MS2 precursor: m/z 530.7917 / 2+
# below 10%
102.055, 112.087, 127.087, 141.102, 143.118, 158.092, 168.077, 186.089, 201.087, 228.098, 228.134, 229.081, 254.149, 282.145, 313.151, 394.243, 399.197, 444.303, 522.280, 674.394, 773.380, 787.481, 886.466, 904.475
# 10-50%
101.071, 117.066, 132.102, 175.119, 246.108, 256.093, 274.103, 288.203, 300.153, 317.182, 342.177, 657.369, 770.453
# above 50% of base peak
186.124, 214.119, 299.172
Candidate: (cam)-SEITELRR
Estimated confidence: tentative
Lower-ranked matches: SE(cam)ITELRR, speculative
These differ only in where the modification sits.
Peak labels, taking the likeliest candidate: imm(E) 102.055 | imm(R-NH3) 112.087 | a1+ 117.066 | y1-NH3+ 158.092 | y1+ 175.119 | a2+ 246.108 | b2-H2O+ 256.093 | b2+ 274.103 | y6++ 394.243 | y3+ 444.303 | p-NH3++ 522.280 | y5-NH3+ 657.369 | y5+ 674.394 | y6-NH3+ 770.453 | y6+ 787.481 | b7+ 886.466

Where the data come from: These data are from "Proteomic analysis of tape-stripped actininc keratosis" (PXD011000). Organism: Homo sapiens. Experimental condition: material: skin stratum corneum (tape strip); clinical group: normal skin. Proteolytic enzyme: trypsin. The peptide ions were fragmented by HCD; the mass spectrometer was Q Exactive.